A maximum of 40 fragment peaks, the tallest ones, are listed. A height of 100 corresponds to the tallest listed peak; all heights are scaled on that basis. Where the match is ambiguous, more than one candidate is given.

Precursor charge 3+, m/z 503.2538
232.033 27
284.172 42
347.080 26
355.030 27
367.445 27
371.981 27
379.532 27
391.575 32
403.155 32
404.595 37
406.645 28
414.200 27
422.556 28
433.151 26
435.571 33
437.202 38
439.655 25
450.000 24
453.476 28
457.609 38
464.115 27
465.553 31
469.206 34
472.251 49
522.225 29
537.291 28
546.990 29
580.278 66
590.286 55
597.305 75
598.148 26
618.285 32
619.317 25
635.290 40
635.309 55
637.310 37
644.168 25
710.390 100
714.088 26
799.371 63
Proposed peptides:
1. KSQQYYLNAQHK | 90%
Modified residues: none | Elemental formula: C67H102N20O20 | Theoretical neutral mass: 1506.7579 Da | Bond coverage: 5 of 11 | Observed mass: 1506.740 Da | Order not shown by the fragments: K1-Q4, N8-Q10, H11-K12
Assignments: {"284.172": "y2", "472.251": "b4", "580.278": "y5-NH3", "597.305": "y5", "618.285": "b5-NH3", "635.309": "b5", "710.390": "y6"}

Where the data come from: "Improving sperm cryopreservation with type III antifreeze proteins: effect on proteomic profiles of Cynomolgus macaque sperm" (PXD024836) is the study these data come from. Recorded for this sample: organism: Macaca fascicularis; material: sperm. Protein digestion was performed with trypsin. Run on timsTOF Pro.